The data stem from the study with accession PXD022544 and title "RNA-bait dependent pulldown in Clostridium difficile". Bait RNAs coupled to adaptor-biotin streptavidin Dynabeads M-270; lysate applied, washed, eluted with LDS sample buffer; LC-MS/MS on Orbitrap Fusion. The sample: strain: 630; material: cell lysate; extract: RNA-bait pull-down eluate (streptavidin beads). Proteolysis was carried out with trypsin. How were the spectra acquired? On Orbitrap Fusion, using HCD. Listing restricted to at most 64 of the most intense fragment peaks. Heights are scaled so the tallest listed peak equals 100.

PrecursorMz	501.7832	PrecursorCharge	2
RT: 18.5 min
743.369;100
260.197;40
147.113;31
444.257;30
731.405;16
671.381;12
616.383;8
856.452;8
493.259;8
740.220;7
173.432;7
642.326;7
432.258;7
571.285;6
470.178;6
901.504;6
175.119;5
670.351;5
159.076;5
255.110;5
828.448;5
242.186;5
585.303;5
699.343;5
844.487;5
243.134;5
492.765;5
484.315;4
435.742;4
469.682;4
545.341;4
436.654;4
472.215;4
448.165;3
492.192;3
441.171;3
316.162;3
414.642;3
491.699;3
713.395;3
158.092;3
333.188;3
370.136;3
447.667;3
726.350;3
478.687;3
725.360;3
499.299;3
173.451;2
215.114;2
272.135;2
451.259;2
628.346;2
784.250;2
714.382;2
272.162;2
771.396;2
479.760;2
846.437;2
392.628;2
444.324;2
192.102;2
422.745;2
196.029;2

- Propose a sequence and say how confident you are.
  #1 TGLAREDIK: firm, 99%

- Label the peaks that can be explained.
  743.369 b7
260.197 y2
147.113 y1
731.405 y6
856.452 b8
901.504 y8
159.076 b2
242.186 y2-H2O
844.487 y7
472.215 internal ARED
713.395 y6-H2O
725.360 b7-H2O
499.299 b5
451.259 y8²⁺
628.346 b6
714.382 y6-NH3
272.162 b3
422.745 y7²⁺

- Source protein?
  2-hydroxyisocaproyl-CoA dehydratase activator (hadI, Q5U925), residues 50 to 58.

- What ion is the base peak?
  That's b7 at m/z 743.369, in other words the first 7 residues (TGLARED), charge 1+.